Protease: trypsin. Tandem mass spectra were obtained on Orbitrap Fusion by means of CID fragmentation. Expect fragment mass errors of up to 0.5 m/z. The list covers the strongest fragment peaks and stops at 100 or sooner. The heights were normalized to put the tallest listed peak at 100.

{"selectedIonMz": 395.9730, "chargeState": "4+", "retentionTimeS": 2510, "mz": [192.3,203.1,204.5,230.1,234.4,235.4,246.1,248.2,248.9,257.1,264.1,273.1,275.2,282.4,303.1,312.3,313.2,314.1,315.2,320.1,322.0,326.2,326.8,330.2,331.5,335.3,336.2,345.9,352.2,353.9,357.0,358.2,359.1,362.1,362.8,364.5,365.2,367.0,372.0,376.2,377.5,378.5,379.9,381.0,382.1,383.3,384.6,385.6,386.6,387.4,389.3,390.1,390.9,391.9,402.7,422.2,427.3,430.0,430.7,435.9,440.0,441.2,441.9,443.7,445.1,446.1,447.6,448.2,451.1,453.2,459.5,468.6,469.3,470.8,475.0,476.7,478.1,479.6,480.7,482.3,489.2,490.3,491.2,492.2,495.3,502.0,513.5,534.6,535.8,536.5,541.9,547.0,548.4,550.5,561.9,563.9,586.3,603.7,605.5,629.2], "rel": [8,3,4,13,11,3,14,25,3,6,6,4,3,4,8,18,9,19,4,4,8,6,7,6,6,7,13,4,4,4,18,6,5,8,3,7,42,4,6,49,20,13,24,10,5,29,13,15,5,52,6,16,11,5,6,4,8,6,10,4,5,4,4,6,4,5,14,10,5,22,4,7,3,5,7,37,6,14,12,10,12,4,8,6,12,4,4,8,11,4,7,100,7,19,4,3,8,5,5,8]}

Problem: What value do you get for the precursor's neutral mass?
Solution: The calculation (m/z − 1.00728) × 4 returns 1579.863 Da.

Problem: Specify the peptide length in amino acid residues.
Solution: The peptide has 12 residues.

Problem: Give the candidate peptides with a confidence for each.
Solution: [+229.1629]-AGHQVMVFVHAR
Confidence in the match: 0.99

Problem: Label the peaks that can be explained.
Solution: 246.1 [y2], 248.2 [b3 2+], 312.3 [b4 2+], 383.3 [y3], 476.7 [b7 2+], 482.3 [y4], 495.3 [b3], 550.5 [b8 2+], 629.2 [y5]

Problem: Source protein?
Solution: Activating signal cointegrator 1 complex subunit 3 (ASCC3, Q8N3C0), residues 714 to 725.

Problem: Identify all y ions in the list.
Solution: y2, y3, y4 and y5.